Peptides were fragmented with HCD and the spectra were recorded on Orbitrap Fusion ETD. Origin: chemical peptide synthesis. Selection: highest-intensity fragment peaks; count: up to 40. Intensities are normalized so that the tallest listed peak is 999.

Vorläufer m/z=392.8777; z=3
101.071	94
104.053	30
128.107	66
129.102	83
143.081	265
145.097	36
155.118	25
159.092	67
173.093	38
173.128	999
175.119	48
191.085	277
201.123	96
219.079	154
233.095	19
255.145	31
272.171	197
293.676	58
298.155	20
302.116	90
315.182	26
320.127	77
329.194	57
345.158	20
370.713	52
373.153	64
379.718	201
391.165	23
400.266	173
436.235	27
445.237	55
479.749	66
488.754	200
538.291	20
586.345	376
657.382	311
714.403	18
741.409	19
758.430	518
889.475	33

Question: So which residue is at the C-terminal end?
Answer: That is arginine (R).

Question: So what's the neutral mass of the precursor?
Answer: Take the m/z, subtract 1.00728, multiply what remains by 3, and you get 1175.611 Da.

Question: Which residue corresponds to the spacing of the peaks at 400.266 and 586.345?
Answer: Gap 186.079: tryptophan (W), residue mass 186.079.

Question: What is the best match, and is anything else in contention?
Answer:
- TVSMTAWKPR | 0.99

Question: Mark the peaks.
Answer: {"immonium M": 104.05, "internal TA-CO": 145.10, "immonium W": 159.09, "internal TA": 173.09, "a(2)": 173.13, "y(1)": 175.12, "internal SM-CO": 191.09, "b(2)": 201.12, "internal SM": 219.08, "internal MT": 233.10, "y(2)-NH3": 255.15, "y(2)": 272.17, "y(4)++": 293.68, "internal SMT-H2O": 302.12, "internal WK": 315.18, "internal SMT": 320.13, "y(5)++": 329.19, "y(6)-H2O++": 370.71, "y(6)++": 379.72, "internal SMTA": 391.17, "y(3)": 400.27, "y(7)-H2O++": 436.24, "y(7)++": 445.24, "y(8)-H2O++": 479.75, "y(8)++": 488.75, "y(9)++": 538.29, "y(4)": 586.35, "y(5)": 657.38, "y(6)-NH3": 741.41, "y(6)": 758.43, "y(7)": 889.48}

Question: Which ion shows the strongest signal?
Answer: The m/z 173.128 peak is a(2), meaning the first 2 residues (TV), charge 1+, minus CO.

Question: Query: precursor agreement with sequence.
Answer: The calculated m/z comes out at 392.8780, for an error of -0.7 ppm.

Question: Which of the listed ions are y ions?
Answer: y1, y2, y3, y4, y5, y6, y7, y8 and y9.